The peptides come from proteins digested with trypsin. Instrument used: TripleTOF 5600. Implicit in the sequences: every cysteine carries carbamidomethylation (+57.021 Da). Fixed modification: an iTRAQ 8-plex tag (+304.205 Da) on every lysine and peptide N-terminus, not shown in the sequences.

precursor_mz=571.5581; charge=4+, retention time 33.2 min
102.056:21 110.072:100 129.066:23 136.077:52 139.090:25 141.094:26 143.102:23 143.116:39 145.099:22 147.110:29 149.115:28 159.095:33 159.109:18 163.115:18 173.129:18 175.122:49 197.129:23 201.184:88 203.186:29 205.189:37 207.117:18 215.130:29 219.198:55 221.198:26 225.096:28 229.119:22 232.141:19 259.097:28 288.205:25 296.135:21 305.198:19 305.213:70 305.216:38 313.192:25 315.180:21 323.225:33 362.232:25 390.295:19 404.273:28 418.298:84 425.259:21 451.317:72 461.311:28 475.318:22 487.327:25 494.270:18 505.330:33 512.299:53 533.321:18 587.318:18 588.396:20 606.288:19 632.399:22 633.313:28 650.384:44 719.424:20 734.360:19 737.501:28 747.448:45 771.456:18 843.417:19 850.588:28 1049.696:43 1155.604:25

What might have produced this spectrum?
ISIEMHGTLEDQLSHLR
Confidence: 90%

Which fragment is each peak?
imm E (102.056), imm H (110.072), y1 (175.122), y2 (288.205), int(HGT) (296.135), whole tag (305.213), y5^2 (313.192), a1 (390.295), b1 (418.298), y3 (425.259), b2-H2O (487.327), b2 (505.330), y4 (512.299), b8^2 (587.318), b4 (747.448), b8-H2O (1155.604)

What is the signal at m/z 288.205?
The identity of the m/z 288.205 peak is y2: the last 2 residues (LR), charge 1+.

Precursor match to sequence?
The theoretical m/z is 571.5572, which gives an error of +1.6 ppm.

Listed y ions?
y1, y2, y3, y4 and y5.